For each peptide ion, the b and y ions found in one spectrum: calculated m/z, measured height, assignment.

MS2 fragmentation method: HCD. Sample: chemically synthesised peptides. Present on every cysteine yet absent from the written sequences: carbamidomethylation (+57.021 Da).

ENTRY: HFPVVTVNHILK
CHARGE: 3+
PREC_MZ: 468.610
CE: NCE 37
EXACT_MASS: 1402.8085
147.113 ... 19 y1
260.197 ... 10 y2
285.135 ... 100 b2
373.281 ... 5 y3
382.187 ... 4 b3
481.256 ... 44 b4
510.340 ... 8 y4
560.348 ... 2 y10(2+)
580.324 ... 12 b5
624.383 ... 12 y5
681.372 ... 3 b6
723.451 ... 7 y6
824.499 ... 12 y7
894.483 ... 4 b8
923.567 ... 7 y8
1022.636 ... 2 y9
END

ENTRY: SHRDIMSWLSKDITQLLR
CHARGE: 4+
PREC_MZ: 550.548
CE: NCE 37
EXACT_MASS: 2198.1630
175.119 ... 39 y1
225.098 ... 15 b2
248.617 ... 70 b4(2+)
288.203 ... 27 y2
305.159 ... 41 b5(2+)
370.679 ... 15 b6(2+)
381.199 ... 4 b3
401.287 ... 37 y3
414.195 ... 21 b7(2+)
493.803 ... 22 y8(2+)
496.226 ... 64 b4
507.235 ... 4 b8(2+)
529.346 ... 53 y4
537.319 ... 27 y9(2+)
593.861 ... 16 y10(2+)
609.310 ... 59 b5
630.393 ... 79 y5
686.901 ... 4 y11(2+)
728.854 ... 20 b12(2+)
730.417 ... 13 y12(2+)
740.351 ... 35 b6
743.477 ... 48 y6
827.383 ... 24 b7
858.504 ... 100 y7
986.599 ... 20 y8
1013.462 ... 19 b8
1073.631 ... 58 y9
1126.546 ... 6 b9
1186.715 ... 15 y10
END

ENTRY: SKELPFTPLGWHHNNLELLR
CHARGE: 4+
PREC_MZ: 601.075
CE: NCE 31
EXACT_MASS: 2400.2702
175.119 ... 8 y1
216.134 ... 9 b2
278.160 ... 4 b5(2+)
288.203 ... 2 y2
345.177 ... 5 b3
351.695 ... 2 b6(2+)
401.287 ... 9 y3
402.219 ... 9 b7(2+)
450.745 ... 2 b8(2+)
458.261 ... 20 b4
501.272 ... 2 y12(3+)
504.783 ... 11 y8(2+)
530.330 ... 10 y4
533.623 ... 37 y13(3+)
555.314 ... 12 b5
567.306 ... 5 y14(3+)
573.312 ... 21 y9(2+)
648.680 ... 3 y16(3+)
666.352 ... 7 y10(2+)
694.863 ... 48 y11(2+)
702.382 ... 25 b6
751.405 ... 30 y12(2+)
757.457 ... 6 y6
799.931 ... 100 y13(2+)
803.430 ... 12 b7
850.455 ... 10 y14(2+)
871.500 ... 15 y7
923.989 ... 2 y15(2+)
972.516 ... 2 y16(2+)
1008.559 ... 19 y8
1145.617 ... 6 y9
END

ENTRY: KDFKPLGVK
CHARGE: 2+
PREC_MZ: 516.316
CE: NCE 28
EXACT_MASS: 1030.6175
147.113 ... 32 y1
244.129 ... 22 b2
246.181 ... 5 y2
303.203 ... 10 y3
391.198 ... 10 b3
394.755 ... 10 y7(2+)
416.287 ... 2 y4
443.263 ... 7 b8(2+)
452.269 ... 25 y8(2+)
513.340 ... 60 y5
519.293 ... 16 b4
616.345 ... 1 b5
641.434 ... 14 y6
729.429 ... 7 b6
786.451 ... 5 b7
788.503 ... 65 y7
885.519 ... 39 b8
903.530 ... 100 y8
END